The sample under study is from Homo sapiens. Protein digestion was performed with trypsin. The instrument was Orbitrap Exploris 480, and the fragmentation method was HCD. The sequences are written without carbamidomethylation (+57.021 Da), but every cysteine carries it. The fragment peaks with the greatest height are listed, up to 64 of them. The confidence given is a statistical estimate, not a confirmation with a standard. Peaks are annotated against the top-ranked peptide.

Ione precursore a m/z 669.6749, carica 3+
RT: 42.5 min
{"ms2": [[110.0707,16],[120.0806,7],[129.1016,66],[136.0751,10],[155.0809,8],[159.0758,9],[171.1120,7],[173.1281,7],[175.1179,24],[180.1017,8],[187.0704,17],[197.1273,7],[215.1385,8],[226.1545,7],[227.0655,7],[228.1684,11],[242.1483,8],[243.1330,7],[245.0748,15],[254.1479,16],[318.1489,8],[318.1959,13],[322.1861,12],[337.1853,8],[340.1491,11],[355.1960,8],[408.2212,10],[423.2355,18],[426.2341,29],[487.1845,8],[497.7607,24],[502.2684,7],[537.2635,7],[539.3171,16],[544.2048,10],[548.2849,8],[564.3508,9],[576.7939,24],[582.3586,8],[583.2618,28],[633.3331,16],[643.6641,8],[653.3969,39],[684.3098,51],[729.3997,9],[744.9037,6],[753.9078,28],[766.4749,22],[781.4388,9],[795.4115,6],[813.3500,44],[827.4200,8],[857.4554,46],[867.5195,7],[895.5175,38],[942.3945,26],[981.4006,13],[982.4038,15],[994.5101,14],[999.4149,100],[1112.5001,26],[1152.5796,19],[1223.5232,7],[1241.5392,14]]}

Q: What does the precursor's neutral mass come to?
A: Using (m/z − 1.00728) × 3, the mass is 2006.003 Da.

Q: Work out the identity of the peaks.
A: 175.1179 (y(1) +R) | 322.1861 (y(2) +F) | 423.2355 (y(3) +T) | 583.2618 (y(4) +C) | 684.3098 (y(5) +T) | 813.3500 (y(6) +E) | 942.3945 (y(7) +E) | 999.4149 (y(8) +G) | 1112.5001 (y(9) +L) | 1241.5392 (y(10) +E) | 228.1684 (b(2) +KV) | 582.3586 (b(6)) | 653.3969 (b(7) +A) | 766.4749 (b(8) +I) | 895.5175 (b(9) +E) | 981.4006 (y(8)-H2O) | 1223.5232 (y(10)-H2O) | 564.3508 (b(6)-H2O) | 318.1959 (b(7)-H2O 2+) | 867.5195 (a(9)) | 155.0809 (internal PG) | 159.0758 (internal GE-CO) | 171.1120 (internal LG) | 187.0704 (internal GE) | 197.1273 (internal VP) | 215.1385 (internal IE-CO) | 243.1330 (internal IE) | 254.1479 (internal VPG) | 355.1960 (internal PGVT) | 426.2341 (internal PGVTA) | 539.3171 (internal PGVTAI) | 120.0806 (imm. F) | 982.4038 (y(8)-H2O iso1)

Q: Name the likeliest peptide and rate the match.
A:
1) KVPGVTAIELGEETCTFR (high)

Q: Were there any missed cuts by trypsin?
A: Cleavage did not occur after K1; the total is 1.

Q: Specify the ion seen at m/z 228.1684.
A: For m/z 228.1684, the assignment is b(2): the first 2 residues (KV), charge 1+.